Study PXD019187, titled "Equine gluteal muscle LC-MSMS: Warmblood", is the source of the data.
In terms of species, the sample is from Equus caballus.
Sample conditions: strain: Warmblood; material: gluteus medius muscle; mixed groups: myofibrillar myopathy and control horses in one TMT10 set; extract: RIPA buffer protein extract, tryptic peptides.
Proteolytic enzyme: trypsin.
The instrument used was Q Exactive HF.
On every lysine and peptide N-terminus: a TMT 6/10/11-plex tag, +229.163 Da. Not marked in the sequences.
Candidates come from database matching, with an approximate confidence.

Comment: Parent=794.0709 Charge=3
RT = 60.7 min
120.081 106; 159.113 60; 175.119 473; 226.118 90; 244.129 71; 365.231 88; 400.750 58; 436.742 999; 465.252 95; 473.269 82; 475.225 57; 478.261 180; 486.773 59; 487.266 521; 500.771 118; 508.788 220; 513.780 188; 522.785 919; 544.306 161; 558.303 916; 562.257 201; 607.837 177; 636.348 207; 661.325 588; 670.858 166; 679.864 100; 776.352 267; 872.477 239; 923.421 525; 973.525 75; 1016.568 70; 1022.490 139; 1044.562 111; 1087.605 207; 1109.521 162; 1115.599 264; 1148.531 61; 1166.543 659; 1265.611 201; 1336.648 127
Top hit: RGTGGVDTAAVGSVFDVSNADR (confidence 99%)
Modified residues: only the fixed ones; Share of listed intensity explained: 91%; Backbone bonds with an ion: 13 of 21; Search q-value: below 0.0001; Protein match: Creatine kinase M-type (CKM, F7BR99); Protein positions: 320-341; Taxon: Equus caballus; Order not fixed by the main ion series: R1-D7, N19-D21
Peak annotations:
mz,ion
436.742,b7²⁺
522.785,b9²⁺
558.303,b10²⁺
1166.543,y11
661.325,y6
923.421,y8
487.266,b8²⁺
175.119,y1
776.352,y7
1115.599,b10
872.477,b7
636.348,b12²⁺
1087.605,a10
562.257,y5
1265.611,y12
513.780,b9-H2O²⁺
478.261,b8-H2O²⁺
607.837,b11²⁺
670.858,b13-H2O²⁺
1109.521,y10
1022.490,y9
1336.648,y13
1044.562,b9
120.081,imm. F
679.864,b13²⁺
226.118,internal TAA-H2O
973.525,b8
244.129,internal TAA
1016.568,a9
1148.531,y11-H2O
475.225,y4